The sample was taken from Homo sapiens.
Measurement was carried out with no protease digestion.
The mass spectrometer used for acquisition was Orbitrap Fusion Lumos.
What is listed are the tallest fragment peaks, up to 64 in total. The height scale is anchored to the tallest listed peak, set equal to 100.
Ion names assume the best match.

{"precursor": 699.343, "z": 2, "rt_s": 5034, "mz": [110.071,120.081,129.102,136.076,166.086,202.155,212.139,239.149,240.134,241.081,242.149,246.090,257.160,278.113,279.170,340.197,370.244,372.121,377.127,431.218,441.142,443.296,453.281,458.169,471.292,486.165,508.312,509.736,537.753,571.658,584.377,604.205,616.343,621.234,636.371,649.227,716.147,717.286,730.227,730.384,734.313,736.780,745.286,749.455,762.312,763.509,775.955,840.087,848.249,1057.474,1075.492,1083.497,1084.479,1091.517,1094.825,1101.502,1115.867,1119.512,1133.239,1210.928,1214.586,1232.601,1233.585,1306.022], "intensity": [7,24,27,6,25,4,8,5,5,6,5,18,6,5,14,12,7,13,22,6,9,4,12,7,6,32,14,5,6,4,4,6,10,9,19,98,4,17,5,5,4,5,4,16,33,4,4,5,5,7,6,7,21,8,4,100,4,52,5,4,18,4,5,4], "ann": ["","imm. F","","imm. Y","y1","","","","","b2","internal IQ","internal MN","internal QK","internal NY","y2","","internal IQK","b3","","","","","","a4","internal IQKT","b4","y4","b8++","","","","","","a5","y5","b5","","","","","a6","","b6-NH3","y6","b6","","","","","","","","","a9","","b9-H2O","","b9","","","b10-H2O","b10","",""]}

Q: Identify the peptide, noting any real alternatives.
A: [-17.0265]-QEMNYIQKTLF
Assignment confidence: 99%

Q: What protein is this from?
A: Long-chain-fatty-acid--CoA ligase 4 (ACSL4, O60488), residues 390 to 400.

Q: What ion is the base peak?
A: The m/z 1101.502 peak is b9-H2O, meaning the first 9 residues (QEMNYIQKT), charge 1+ after loss of water.

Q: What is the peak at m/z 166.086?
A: m/z 166.086 is assigned as y1, that is, the last residue (F), charge 1+.

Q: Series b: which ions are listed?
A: b2, b3, b4, b5, b6, b8, b9 and b10.